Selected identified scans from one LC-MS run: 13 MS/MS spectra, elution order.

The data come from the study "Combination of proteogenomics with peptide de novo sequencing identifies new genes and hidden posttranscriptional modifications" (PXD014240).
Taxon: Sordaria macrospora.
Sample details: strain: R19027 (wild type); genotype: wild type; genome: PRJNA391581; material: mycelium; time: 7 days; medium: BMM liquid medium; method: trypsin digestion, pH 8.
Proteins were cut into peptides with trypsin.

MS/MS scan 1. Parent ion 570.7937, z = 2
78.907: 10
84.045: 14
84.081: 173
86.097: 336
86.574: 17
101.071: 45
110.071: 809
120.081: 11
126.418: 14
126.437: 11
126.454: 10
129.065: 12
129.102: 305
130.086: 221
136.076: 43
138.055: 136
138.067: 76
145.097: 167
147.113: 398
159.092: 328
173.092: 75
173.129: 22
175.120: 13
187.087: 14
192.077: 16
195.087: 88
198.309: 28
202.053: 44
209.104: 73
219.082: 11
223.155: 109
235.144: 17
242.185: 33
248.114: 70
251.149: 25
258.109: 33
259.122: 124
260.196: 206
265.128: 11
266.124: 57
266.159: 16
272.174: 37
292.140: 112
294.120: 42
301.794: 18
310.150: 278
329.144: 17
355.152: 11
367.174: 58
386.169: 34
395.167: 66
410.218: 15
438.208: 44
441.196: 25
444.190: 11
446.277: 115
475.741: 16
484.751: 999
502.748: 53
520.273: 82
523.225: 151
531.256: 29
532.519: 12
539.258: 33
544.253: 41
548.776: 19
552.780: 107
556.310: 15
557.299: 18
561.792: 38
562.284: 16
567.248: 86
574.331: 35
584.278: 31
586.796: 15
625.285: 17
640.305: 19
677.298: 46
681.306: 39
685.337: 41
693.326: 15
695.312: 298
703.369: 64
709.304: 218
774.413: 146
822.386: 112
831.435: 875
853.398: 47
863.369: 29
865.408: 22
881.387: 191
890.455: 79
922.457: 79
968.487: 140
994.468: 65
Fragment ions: y8++ 484.751, y7 831.435, immonium H 110.071, y1 147.113, immonium L/I 86.097, immonium W 159.092, y1-H2O 129.102, b7 695.312, b3 310.150, y1-NH3 130.086, y2 260.196, b8 881.387, immonium K-NH3 84.081, a2 145.097, y6 774.413, y8 968.487, y3 446.277, b3-H2O 292.140, int. HG 195.087, b6 567.248, y9++ 520.273, b2 173.092, int. AH 209.104, int. HGAE 395.167, b9 994.468, y5 703.369, b4 367.174, int. AHG 266.124, a8 853.398, b7-H2O 677.298, immonium Q 101.071, b5 438.208, precursor-H2O++ 561.792, y4 574.331, int. GAEQ 386.169, int. EQ 258.109, a6 539.258, y2-H2O 242.185, b8-H2O 863.369, b8++ 441.196, y4-NH3 557.299, int. AEQ 329.144, y8-H2O++ 475.741, precursor-NH3++ 562.284, immonium E-H2O 84.045, int. GA 129.065, int. EQW 444.190
Candidate: TAHGAEQWLK
Certainty: 99%
Order taken from the database: none

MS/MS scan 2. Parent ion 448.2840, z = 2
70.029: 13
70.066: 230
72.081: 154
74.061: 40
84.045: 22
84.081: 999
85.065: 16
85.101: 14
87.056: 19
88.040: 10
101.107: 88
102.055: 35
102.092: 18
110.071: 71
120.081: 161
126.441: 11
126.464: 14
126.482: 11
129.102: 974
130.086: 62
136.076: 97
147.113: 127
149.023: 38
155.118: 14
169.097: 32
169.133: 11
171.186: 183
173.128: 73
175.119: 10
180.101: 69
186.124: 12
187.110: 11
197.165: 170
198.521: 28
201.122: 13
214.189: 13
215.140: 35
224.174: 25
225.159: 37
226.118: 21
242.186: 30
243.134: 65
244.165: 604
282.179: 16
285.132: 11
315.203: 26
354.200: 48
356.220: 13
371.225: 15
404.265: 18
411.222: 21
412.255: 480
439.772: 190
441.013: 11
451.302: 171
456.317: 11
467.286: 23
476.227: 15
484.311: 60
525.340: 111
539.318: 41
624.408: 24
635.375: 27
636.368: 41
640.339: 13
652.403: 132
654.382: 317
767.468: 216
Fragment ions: immonium K-NH3 84.081, y1-H2O 129.102, y2 244.165, y4 412.255, y6 654.382, immonium P 70.066, y7 767.468, precursor-NH3++ 439.772, b6 652.403, y1 147.113, y5 525.340, a1 101.107, int. IE 243.134, y1-NH3 130.086, b4 484.311, b3-NH3 354.200, y6-H2O 636.368, b2-NH3 225.159, immonium E 102.055, int. IE-CO 215.140, int. PA 169.097, b2 242.186, b6-NH3 635.375, y3 315.203, b2-H2O 224.174, a6 624.408, b4-NH3 467.286, immonium E-H2O 84.045, int. EIPA 411.222, b5-H2O++ 282.179, b3 371.225, int. IEI 356.220, a2 214.189, a4 456.317
Candidate: KIEIPAPK
Certainty: 99%
Order taken from the database: none

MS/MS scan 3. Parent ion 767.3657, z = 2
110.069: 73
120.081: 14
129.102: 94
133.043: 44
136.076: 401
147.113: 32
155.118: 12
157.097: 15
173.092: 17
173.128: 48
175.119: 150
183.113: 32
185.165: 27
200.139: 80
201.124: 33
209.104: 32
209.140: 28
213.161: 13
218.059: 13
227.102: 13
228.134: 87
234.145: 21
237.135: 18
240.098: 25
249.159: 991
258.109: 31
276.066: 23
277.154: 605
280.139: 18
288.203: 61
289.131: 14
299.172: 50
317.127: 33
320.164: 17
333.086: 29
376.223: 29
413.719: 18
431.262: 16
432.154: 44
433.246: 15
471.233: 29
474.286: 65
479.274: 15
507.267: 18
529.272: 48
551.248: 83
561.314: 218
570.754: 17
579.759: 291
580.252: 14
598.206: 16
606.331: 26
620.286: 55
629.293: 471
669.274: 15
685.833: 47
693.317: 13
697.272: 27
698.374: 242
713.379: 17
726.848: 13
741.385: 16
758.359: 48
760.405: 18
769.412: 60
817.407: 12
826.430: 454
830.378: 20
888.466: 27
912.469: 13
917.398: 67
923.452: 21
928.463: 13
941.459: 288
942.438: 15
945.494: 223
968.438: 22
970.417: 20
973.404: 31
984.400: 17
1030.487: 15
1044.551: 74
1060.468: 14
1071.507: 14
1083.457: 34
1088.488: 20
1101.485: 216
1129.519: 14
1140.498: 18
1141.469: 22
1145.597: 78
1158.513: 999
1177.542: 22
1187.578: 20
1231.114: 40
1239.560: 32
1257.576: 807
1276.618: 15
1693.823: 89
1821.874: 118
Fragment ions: y10 1158.513, a2 249.159, y11 1257.576, b2 277.154, y11++ 629.293, y7 826.430, immonium Y 136.076, y10++ 579.759, y8 941.459, y5 698.374, y4 561.314, y9 1101.485, y1 175.119, int. VG-CO 129.102, y9++ 551.248, immonium H 110.069, y3 474.286, y2 288.203, y6 769.412, y11-H2O++ 620.286, precursor-H2O++ 758.359, y12++ 685.833, int. VGC(cam)D 432.154, immonium C(cam) 133.043, int. VGC(cam) 317.127, y11-H2O 1239.560, int. AH 209.104, int. GC(cam)D 333.086, b3 376.223, y8++ 471.233, int. IV-CO 185.165, int. C(cam)D 276.066, y8-H2O 923.452, y7++ 413.719, y10-H2O 1140.498, y10-H2O++ 570.754, int. VG 157.097, b4 433.246, int. IV 213.161, int. GC(cam) 218.059
Candidate: YIVGC(cam)DGAHSWLR
Certainty: 99%
Order taken from the database: none
Probably co-isolated: NLAAHVSPAFRVEEGDQVTVGQC(cam)RPLSK (4+, m/z 767.15): y1 147.113, b2 228.134, y2 234.145, b3 299.172, b5 507.267, y7 888.466, y8 945.494, b16 1693.823

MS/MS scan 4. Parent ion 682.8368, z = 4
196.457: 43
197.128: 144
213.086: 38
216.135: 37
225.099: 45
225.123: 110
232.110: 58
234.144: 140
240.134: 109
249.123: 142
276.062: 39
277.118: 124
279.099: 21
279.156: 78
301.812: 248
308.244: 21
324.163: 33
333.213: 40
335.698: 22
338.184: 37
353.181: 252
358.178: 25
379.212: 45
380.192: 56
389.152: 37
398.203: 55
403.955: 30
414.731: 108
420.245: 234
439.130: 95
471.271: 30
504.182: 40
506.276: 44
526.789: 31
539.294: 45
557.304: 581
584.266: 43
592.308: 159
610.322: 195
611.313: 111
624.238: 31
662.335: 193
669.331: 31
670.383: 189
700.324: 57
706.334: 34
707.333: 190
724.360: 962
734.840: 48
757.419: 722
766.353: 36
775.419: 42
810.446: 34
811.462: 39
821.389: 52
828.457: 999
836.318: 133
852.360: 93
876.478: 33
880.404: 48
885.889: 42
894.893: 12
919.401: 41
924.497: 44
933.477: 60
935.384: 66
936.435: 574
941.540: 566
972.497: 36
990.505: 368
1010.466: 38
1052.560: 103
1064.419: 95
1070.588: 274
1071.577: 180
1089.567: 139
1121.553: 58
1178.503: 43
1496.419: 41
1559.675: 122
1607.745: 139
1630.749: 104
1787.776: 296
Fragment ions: y8 828.457, b6 724.360, y7 757.419, y5 557.304, b8 936.435, y9 941.540, b15 1787.776, y10 1070.588, b3 353.181, y4 420.245, b5 610.322, b6-NH3 707.333, y6 670.383, b5-H2O 592.308, a2 197.128, y2 234.144, y14 1607.745, b13 1559.675, b2 225.123, y8++ 414.731, y10-H2O 1052.560, int. YDC(cam) 439.130, y5++ 279.156, b10 1121.553, b12++ 700.324, int. PDGK 398.203, y7++ 379.212, int. HS 225.099, y5-H2O 539.294, y9-NH3 924.497, b15-NH3++ 885.889, b8-NH3 919.401, y3 333.213, int. DC(cam) 276.062, int. PD 213.086, y2-H2O 216.135, int. SLH 338.184, y8-H2O 810.446, int. HSV 324.163, y10-H2O++ 526.789, y9++ 471.271, y6++ 335.698, int. YD 279.099
Candidate: (pyro)-QLQKENPDGKYDC(cam)VELASLHSVSK
Certainty: 99%
Order taken from the database: Q1-L2, K4-E5, P7-D8, G9-K10, Y11-D12, S23-K24

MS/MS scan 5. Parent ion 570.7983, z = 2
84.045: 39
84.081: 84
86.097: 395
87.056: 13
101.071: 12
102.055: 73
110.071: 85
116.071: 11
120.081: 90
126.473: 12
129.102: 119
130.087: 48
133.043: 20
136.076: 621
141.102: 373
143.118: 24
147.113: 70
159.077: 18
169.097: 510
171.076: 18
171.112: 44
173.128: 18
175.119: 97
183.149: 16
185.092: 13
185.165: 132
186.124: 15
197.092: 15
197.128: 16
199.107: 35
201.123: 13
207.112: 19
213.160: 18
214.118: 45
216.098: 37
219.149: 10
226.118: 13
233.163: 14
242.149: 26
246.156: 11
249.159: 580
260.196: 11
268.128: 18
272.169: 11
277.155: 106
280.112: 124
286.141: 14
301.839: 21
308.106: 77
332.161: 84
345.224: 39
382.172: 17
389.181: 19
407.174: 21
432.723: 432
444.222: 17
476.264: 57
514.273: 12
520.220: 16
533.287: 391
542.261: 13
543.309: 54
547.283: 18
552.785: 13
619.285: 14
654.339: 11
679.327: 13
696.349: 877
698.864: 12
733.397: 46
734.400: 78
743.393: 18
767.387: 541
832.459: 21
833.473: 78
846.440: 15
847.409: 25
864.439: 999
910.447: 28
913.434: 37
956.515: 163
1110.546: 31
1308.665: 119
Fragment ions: y8 864.439, y6 696.349, immonium Y 136.076, a2 249.159, y7 767.387, int. PA 169.097, y8++ 432.723, immonium L/I 86.097, y5 533.287, int. PA-CO 141.102, b2 277.155, y1 175.119, int. PAY 332.161, y4 476.264, int. VA 171.112, y3 345.224, y8-NH3 847.409, int. VA-CO 143.118, int. PAYG 389.181, int. PAYGM 520.220, y6-NH3 679.327, y2 246.156
Candidate: YLPAYGMVAR
Certainty: 99%
Order taken from the database: Y1-L2

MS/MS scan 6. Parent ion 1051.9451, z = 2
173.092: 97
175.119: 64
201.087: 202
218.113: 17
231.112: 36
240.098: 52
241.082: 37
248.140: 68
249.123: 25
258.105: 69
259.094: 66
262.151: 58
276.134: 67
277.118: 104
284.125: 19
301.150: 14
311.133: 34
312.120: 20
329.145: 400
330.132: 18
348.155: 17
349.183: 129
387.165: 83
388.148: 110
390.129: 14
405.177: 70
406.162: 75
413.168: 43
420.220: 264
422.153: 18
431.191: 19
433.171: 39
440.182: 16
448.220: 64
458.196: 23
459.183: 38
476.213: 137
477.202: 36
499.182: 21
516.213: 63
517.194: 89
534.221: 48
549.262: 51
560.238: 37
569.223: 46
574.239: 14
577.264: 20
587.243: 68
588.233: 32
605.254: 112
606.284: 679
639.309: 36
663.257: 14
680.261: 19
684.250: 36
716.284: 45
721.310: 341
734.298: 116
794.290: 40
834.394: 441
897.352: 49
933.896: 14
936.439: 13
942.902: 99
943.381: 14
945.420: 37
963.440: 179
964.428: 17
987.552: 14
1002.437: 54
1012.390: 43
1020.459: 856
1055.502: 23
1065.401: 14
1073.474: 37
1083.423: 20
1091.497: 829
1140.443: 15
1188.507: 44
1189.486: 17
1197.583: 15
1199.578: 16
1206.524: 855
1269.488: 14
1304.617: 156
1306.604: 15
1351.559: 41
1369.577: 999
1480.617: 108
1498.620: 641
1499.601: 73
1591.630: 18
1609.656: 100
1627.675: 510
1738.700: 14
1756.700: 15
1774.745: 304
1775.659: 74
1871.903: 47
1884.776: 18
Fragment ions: y13 1369.577, y10 1020.459, y12 1206.524, y11 1091.497, y6 606.284, y14 1498.620, y15 1627.675, y8 834.394, b3 329.145, y7 721.310, y16 1774.745, y4 420.220, b2 201.087, y9 963.440, b4 476.213, y3 349.183, b6 734.298, b5 605.254, int. FEE-H2O 388.148, y14-H2O 1480.617, int. FE 277.118, y15-H2O 1609.656, y17-H2O++ 942.902, a2 173.092, int. EQF-H2O 387.165, int. FEE 406.162, int. EQF 405.177, b5-H2O 587.243, int. QF-CO 248.140, int. QF 276.134, int. EE 259.094, a4 448.220, y1 175.119, y2 262.151, y5 549.262, b7 897.352, int. EQFE 534.221, int. FEEY 569.223, b6-H2O 716.284, y12-H2O 1188.507, b8 1012.390, b4-NH3 459.183, y9-H2O 945.420, int. EE-H2O 241.082, y11-H2O 1073.474, b3-H2O 311.133, b5-NH3 588.233, int. FE-CO 249.123, a5 577.264, b3-NH3 312.120, b9 1083.423, int. EEY 422.153, y17-H2O 1884.776, y12-NH3 1189.486, b10 1140.443, y17-NH3++ 943.381, b11 1269.488, a3 301.150
Candidate: AEQFEEYDAGELDGEASSR
Certainty: 99%
Order taken from the database: A1-E2

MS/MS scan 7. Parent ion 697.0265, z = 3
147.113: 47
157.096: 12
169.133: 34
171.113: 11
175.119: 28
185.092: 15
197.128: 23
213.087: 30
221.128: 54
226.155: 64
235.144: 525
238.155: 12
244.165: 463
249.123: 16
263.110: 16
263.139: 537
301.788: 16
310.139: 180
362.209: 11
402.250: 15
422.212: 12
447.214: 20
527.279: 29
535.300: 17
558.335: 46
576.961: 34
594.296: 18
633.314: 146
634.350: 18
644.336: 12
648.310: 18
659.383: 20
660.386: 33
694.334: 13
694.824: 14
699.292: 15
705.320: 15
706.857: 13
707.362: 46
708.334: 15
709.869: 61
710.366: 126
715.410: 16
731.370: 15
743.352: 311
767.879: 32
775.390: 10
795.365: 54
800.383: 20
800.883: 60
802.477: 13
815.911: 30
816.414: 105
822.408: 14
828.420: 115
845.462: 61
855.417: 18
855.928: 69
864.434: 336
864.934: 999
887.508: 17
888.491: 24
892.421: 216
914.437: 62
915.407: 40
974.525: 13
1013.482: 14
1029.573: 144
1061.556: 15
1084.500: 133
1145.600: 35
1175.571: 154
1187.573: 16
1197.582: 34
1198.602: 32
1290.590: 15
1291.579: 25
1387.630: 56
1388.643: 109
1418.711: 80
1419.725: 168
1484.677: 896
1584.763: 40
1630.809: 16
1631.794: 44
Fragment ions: b2 263.139, a2 235.144, y2 244.165, y15++ 864.434, int. PPD 310.139, y9 1029.573, y15-NH3++ 855.928, y2-H2O 226.155, y12++ 709.869, y1 147.113, y14++ 815.911, y6 715.410, y14 1630.809, b3 362.209
Candidate: VYVPPDPYESVQSLRDPK
Certainty: 90%
Order taken from the database: V1-Y2, P5-D6, P7-E9, S10-Q12, S13-D16

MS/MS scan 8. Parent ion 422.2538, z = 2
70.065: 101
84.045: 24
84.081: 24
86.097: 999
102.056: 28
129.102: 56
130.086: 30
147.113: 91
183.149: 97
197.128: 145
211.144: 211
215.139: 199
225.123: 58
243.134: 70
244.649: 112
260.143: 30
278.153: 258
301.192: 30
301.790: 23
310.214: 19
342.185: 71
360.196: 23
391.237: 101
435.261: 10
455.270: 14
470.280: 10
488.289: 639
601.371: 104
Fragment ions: immonium L/I 86.097, y4 488.289, y2 278.153, int. LP 211.144, a2 215.139, y4++ 244.649, y5 601.371, immonium P 70.065, y3 391.237, int. LP-CO 183.149, y1 147.113, int. PLM 342.185, b2 243.134, b2-H2O 225.123, y1-H2O 129.102, y5++ 301.192, y1-NH3 130.086, y2-H2O 260.143, a1 102.056, immonium K-NH3 84.081, immonium E-H2O 84.045, int. LPLM 455.270, y4-H2O 470.280, b4-H2O 435.261
Candidate: ELLPLMK
Certainty: 99%
Order taken from the database: E1-L2

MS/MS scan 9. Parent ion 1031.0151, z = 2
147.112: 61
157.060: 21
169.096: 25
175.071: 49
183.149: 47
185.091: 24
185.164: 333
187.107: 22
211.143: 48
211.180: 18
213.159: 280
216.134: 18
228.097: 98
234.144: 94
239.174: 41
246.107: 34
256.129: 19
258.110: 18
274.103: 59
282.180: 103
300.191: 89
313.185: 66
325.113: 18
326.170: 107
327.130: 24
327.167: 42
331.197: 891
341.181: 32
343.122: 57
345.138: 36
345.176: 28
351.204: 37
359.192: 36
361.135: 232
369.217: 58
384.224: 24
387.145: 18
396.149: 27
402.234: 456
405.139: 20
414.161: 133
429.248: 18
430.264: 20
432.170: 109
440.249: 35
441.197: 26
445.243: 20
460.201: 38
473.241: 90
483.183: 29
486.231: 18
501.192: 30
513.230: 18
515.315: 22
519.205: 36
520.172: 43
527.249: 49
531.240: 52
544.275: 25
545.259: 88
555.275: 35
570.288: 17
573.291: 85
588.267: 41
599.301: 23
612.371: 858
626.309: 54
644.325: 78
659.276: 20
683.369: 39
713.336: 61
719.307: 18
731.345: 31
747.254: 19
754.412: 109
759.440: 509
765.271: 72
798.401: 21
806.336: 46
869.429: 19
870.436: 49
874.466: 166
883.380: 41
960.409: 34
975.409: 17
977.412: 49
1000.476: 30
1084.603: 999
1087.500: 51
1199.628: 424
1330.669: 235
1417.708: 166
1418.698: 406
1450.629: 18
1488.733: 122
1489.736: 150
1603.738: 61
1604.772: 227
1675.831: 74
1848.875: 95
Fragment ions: y10 1084.603, y3 331.197, y6 612.371, y7 759.440, y4 402.234, y11 1199.628, a2 185.164, b2 213.159, y12 1330.669, int. SSAD 361.135, y8 874.466, y13 1417.708, y14 13C 1489.736, y14 1488.733, int. DPI 326.170, b3-H2O 282.180, int. SSA-H2O 228.097, y18 1848.875, y2 234.144, int. PIDF 473.241, b3 300.191, b6 573.291, b7 644.325, y3-H2O 313.185, y1 147.112, int. SAD 274.103, b4-H2O 369.217, b7-H2O 626.309, b10 977.412, int. SS 175.071, int. PI 211.143, int. PI-CO 183.149, int. SADA 345.138, b6-H2O 555.275, b5-H2O 440.249, int. SSA 246.107, int. VSSA 345.176, int. DPID 441.197, int. AP 169.096, y4-H2O 384.224, int. PS 185.091, int. VS 187.107, y5 515.315, int. SS-H2O 157.060, int. APS 256.129, int. FPIA 429.248, int. ADA 258.110, y2-H2O 216.134, int. PIDFP 570.288
Candidate: IVSSADASMDPIDFPIAPSK
Certainty: 99%
Order taken from the database: I1-V2, S4-D6, P11-I12

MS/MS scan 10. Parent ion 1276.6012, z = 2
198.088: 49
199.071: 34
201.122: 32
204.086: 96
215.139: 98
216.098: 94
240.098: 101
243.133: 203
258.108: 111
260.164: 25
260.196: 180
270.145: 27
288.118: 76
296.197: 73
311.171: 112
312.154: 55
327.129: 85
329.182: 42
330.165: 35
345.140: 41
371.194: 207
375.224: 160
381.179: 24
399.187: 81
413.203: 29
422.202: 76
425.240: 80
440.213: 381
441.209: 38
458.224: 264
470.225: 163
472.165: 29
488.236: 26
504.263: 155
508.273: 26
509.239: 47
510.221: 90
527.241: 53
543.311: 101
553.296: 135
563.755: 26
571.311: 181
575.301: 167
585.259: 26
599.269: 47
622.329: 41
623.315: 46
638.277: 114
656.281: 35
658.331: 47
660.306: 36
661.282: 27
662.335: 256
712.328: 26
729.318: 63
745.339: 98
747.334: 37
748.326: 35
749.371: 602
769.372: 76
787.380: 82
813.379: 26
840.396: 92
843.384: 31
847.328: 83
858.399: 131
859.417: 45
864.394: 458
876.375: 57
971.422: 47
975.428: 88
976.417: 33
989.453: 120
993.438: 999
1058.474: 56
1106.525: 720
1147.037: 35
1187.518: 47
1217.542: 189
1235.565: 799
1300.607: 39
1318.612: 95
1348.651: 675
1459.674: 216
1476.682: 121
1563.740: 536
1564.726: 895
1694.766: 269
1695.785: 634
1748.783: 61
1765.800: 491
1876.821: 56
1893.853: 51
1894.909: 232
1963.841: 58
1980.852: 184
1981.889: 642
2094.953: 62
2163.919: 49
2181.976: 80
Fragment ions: y9 993.438, y11 1235.565, y10 1106.525, y12 1348.651, y18 1981.889, y7 749.371, y14 1563.740, y16 1765.800, y8 864.394, b4-H2O 440.213, y15 1694.766, b4 458.224, y6 662.335, y13-NH3 1459.674, b3 371.194, b2 243.133, y11-H2O 1217.542, b5 571.311, y2 260.196, y5 575.301, y3 375.224, y4 504.263, b5-H2O 553.296, y13 1476.682, b9 989.453, int. QSL-H2O 311.171, int. EQ 258.108, a5 543.311, int. EQ-H2O 240.098, a2 215.139, int. QS 216.098, b8-H2O 840.396, y9-H2O 975.428, int. EQS-H2O 327.129, b7 787.380, y20 2181.976, b7-H2O 769.372, int. SEA 288.118, y19 2094.953, y16-NH3 1748.783, y18-H2O 1963.841, b10-H2O 1058.474, y17-H2O 1876.821, int. LSE-H2O 312.154, int. QS-H2O 198.088, b11-NH3 1187.518, b6 658.331, int. QSL 329.182, int. EQS 345.140, b12-NH3 1300.607, int. LSE 330.165, y21-NH3++ 1147.037, y9-NH3 976.417, int. SL 201.122
Candidate: IEQSLSEAMSQLEIEDSSAEDLK
Certainty: 99%
Order taken from the database: I1-E2, L22-K23

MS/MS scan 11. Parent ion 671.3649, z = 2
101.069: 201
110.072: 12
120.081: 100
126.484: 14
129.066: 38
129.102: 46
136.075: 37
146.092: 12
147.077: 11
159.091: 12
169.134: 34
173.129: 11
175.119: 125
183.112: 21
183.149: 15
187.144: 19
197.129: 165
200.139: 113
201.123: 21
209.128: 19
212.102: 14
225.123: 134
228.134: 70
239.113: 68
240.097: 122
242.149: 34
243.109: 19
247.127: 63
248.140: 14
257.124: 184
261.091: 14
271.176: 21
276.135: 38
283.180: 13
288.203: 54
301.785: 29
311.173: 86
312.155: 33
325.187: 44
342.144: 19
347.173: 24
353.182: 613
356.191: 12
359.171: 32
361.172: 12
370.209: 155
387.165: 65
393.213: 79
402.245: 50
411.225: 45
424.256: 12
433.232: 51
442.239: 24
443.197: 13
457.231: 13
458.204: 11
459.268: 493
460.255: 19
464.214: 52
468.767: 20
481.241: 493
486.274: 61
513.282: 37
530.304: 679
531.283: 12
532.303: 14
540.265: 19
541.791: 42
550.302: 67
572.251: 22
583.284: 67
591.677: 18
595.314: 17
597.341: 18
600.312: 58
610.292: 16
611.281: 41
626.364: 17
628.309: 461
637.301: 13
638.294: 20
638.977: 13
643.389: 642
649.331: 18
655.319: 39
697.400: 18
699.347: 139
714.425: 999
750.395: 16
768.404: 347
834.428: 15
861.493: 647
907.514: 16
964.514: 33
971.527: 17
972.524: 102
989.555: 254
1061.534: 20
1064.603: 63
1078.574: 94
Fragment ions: y7 714.425, y5 530.304, y8 861.493, y6 643.389, b3 353.182, b4 481.241, y4 459.268, b5 628.309, y9 989.555, int. QQ 257.124, a2 197.129, int. IQQ 370.209, b6 699.347, b2 225.123, y1 175.119, int. NL-CO 200.139, y9-NH3 972.524, immonium F 120.081, int. NL 228.134, a5 600.312, y2 288.203, b4-NH3 464.214, y3 402.245, a3 325.187, b5-NH3 611.281, int. QF 276.135, int. AG 129.066, y5-NH3 513.282, int. IQ 242.149, int. QFA 347.173, y4-NH3 442.239, y2-NH3 271.176, int. QFAL 460.255, int. AGN 243.109, y7-NH3 697.400, y6-NH3 626.364, int. QF-CO 248.140, int. LAGN 356.191
Candidate: (pyro)-QIQQFALAGNLR
Certainty: 99%
Order taken from the database: Q1-I2

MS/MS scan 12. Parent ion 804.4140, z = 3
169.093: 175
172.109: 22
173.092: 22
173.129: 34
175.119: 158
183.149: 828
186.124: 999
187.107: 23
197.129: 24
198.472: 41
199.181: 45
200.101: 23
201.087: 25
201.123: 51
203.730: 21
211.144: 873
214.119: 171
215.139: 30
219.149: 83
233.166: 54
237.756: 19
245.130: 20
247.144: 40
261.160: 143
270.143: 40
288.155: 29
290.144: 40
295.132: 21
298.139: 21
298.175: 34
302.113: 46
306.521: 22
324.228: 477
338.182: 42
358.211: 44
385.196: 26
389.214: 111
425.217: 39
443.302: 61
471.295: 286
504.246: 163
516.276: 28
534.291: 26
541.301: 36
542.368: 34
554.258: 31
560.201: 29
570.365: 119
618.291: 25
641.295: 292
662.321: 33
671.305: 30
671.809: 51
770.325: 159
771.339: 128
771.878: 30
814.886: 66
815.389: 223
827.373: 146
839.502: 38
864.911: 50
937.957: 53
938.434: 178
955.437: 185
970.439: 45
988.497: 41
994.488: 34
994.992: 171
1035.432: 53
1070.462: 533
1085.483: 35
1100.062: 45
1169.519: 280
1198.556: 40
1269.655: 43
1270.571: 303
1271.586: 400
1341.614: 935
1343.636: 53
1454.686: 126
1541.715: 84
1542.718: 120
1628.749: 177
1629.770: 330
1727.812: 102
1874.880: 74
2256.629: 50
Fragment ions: a2 186.124, y11 1341.614, int. PI 211.144, int. PI-CO 183.149, y8 1070.462, int. PII 324.228, y10 1270.571, y5 641.295, int. PIIF 471.295, y9 1169.519, y7 955.437, y14 1628.749, b2 214.119, y4 504.246, y1 175.119, y6 827.373, int. IF 261.160, y12 1454.686, y13 13C 1542.718, int. PIIFV 570.365, y3 389.214, y15 1727.812, y13 1541.715, int. FV-CO 219.149, y16 1874.880, y14++ 814.886, y16++ 937.957, int. SI 201.123, int. SSI-H2O 270.143, y2 290.144, int. FV 247.144, y17++ 994.488, y11++ 671.305, int. SSI 288.155, int. VP 197.129, int. VS 187.107, int. AT 173.092
Candidate: NVPIIFVSSIATVDQWHDVDR
Certainty: 99%
Order taken from the database: N1-V2, P3-I4

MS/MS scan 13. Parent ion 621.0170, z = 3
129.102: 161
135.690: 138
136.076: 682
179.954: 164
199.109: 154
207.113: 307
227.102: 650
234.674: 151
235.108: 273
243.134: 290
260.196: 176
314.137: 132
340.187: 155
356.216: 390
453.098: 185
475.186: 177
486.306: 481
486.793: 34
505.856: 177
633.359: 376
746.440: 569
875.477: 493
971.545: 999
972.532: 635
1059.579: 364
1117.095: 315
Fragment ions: immonium Y 136.076, int. PE 227.102, y8 972.532, y6 746.440, y7 875.477, int. LEL 356.216, y5 633.359, y9 1059.579, a2 207.113, int. LE 243.134, b2 235.108, y2 260.196, y1-H2O 129.102, int. PEL 340.187, int. PE-CO 199.109
Candidate: AYLELLVSPELFPEIK
Certainty: 90%
Order taken from the database: A1-Y2, L3-V7, F12-E14, I15-K16